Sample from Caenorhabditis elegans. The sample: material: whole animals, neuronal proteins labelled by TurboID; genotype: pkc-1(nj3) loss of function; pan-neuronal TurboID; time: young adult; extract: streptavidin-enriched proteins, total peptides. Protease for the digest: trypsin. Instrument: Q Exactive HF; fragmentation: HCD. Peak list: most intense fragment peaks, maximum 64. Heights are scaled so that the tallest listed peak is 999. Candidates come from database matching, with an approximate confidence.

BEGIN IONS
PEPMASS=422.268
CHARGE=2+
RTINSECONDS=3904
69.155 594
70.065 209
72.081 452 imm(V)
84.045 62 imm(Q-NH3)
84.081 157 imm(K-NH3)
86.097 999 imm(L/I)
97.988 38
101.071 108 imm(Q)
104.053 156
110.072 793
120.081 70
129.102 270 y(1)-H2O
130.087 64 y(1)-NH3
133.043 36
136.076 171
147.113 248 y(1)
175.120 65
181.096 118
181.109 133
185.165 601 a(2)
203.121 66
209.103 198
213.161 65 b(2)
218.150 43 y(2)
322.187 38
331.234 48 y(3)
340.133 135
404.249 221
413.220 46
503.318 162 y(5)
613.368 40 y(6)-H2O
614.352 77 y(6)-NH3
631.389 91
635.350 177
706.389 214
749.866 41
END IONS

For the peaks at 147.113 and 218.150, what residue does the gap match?
The gap amounts to 71.037; the matching residue is alanine (A) at residue mass 71.037.

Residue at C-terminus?
K, lysine.

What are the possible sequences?
LVQATLAK - 98%

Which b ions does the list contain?
b2.

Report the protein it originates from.
Nucleolar protein 16 (CELE_F49E2.5, A0A4V0IKJ7), residues 1177 to 1184.

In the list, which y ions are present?
y1, y2, y3 and y5.

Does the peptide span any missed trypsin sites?
None.